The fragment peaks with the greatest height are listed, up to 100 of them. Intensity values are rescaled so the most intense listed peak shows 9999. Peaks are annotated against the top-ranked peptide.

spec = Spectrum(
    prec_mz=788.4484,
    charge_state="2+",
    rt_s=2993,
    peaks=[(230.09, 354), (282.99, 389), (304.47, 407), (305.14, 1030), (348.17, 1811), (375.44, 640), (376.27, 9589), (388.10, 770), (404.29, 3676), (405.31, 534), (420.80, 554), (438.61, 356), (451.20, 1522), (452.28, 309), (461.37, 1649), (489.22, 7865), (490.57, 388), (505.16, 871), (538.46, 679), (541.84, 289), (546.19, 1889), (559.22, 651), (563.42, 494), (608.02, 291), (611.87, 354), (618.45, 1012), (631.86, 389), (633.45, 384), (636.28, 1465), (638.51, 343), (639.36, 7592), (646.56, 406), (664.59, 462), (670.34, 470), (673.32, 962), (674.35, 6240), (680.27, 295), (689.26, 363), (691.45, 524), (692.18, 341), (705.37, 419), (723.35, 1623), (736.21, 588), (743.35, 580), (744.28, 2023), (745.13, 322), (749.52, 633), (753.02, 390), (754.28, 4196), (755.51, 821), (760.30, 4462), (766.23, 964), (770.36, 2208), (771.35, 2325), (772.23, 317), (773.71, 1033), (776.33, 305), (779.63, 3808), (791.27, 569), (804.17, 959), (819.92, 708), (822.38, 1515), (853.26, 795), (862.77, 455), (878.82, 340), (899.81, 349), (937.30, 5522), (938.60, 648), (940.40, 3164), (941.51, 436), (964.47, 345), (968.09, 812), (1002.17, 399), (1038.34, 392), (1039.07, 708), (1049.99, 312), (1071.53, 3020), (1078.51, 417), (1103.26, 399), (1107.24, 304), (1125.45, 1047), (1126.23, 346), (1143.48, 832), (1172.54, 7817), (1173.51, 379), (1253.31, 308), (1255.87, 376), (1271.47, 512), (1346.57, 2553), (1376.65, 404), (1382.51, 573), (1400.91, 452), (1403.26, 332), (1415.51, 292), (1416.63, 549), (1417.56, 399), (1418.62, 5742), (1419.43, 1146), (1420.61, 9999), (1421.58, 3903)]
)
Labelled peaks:
m/z 451.20: y1+ +K(tmtpro)
m/z 639.36: y3+ +TS
m/z 754.28: y4+ +D
m/z 940.40: y6+ +SV
m/z 1071.53: y7+ +M
m/z 1172.54: y8+ +T
m/z 404.29: b1+ +(tmtpro)-V
m/z 505.16: b2+ +T
m/z 636.28: b3+ +M
m/z 723.35: b4+ +S
m/z 822.38: b5+ +V
m/z 937.30: b6+ +D
m/z 1125.45: b8+ +TS
m/z 705.37: b4-H2O+
m/z 376.27: a1+
m/z 779.63: parent-H2O++
m/z 405.31: b1+ isotope
m/z 452.28: y1+ isotope
m/z 941.51: y6+ isotope
m/z 1173.51: y8+ isotope
Possible sequences:
- (tmtpro)-VTMSVDTSK(tmtpro) | 0.99
Calculated mass: 1574.8835 Da
Mass error: -0.8 ppm
Cleavages seen: 7 of 8
Protein: Immunoglobulin heavy variable 4-28 (IGHV4-28, A0A0C4DH34)
Protein positions: 87-95
Protein's organism: Homo sapiens
Order not fixed by the main ion series: T7-S8

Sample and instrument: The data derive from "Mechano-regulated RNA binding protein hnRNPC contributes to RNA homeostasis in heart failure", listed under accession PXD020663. Species: Homo sapiens. The study asks how extracellular matrix remodelling in heart failure changes the RNA-binding protein hnRNPC, its localisation to the sarcomeric Z-disk, and alternative splicing. The proteomics part uses hnRNPC immunoprecipitation and TMT-labelled quantitative proteomics. Protein cleavage by trypsin. The spectra come from Orbitrap Fusion Lumos, and fragmentation was by CID. Fragment m/z values are accurate only to about 0.5.